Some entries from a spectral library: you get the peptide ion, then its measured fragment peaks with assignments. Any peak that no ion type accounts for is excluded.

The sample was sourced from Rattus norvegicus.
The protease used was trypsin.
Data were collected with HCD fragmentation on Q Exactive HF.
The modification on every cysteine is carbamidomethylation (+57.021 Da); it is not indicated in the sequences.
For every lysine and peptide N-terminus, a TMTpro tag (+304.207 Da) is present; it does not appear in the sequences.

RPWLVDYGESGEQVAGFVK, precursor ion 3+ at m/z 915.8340
    120.081|21 = imm(F)
    136.076|7 = imm(Y)
    145.061|3 = int SG
    171.113|3 = int VA
    177.102|4 = int GF-CO
    187.071|8 = int GE
    200.140|6 = int QV-CO
    205.097|3 = int GF
    228.134|7 = int QV
    240.098|5 = int EQ-H2O
    256.093|2 = int GES-H2O
    258.109|5 = int EQ
    274.103|8 = int GES
    276.134|6 = int AGF
    284.139|5 = int PW
    305.214|17 = whole tag
    315.130|6 = int GEQ
    375.203|3 = int VAGF
    397.224|3 = int PWL
    402.162|4 = int SGEQ
    429.269|3 = b4²⁺
    451.320|100 = y1
    461.316|14 = b1
    478.803|5 = b5²⁺
    536.317|52 = b6²⁺
    550.389|43 = y2
    611.319|3 = int PWLVD
    617.849|5 = b7²⁺
    646.359|7 = b8²⁺
    697.457|14 = y3
    710.881|18 = b9²⁺
    727.421|5 = b3-NH3
    744.448|2 = b3
    745.392|3 = b10-H2O²⁺
    754.398|12 = b10²⁺
    754.478|37 = y4
    773.902|7 = b11-H2O²⁺
    782.909|12 = b11²⁺
    825.516|35 = y5
    829.537|5 = a4
    838.422|3 = b12-H2O²⁺
    840.506|5 = b4-NH3
    847.429|30 = b12²⁺
    857.532|4 = b4
    902.450|3 = b13-H2O²⁺
    911.456|19 = b13²⁺
    911.960|24 = b13²⁺ M+1
    924.584|6 = y6
    928.606|6 = a5
    939.572|3 = b5-NH3
    956.600|5 = b5
    1054.603|5 = b6-NH3
    1071.627|27 = b6
    1392.763|4 = a9
    1420.755|5 = b9
    1665.865|5 = a12
    1693.850|5 = b12
Confidence: secure, 99%